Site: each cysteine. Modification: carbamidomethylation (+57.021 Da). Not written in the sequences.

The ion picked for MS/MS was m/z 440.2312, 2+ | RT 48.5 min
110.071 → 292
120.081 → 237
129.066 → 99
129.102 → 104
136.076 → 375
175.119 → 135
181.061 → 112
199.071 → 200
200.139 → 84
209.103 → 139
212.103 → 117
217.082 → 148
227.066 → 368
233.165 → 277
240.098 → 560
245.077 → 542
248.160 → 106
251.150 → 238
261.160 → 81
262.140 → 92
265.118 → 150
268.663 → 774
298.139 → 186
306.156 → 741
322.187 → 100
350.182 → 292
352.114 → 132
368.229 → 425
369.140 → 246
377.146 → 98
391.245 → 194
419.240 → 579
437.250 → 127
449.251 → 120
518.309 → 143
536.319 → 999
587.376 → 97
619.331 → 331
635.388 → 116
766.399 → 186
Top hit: EDVPAHLV
Match confidence: tentative, 50%
Precursor neutral mass: 878.448 Da
Annotated peaks: 536.319 [y5], 268.663 [y5++], 306.156 [internal PAH], 419.240 [internal PAHL], 245.077 [b2], 368.229 [y3], 227.066 [b2-H2O], 110.071 [imm(H)], 217.082 [a2], 635.388 [y6], 322.187 [internal AHL]

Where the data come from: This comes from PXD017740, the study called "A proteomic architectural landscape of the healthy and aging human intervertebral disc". organism=Homo sapiens. Sample details: material: intervertebral disc; extract: 4M guanidine hydrochloride extract, tryptic peptides; fraction: high pH reversed-phase fraction 2. Enzymatic digestion was performed using trypsin. The measurements used Orbitrap Fusion Lumos as the mass spectrometer and HCD for fragmentation.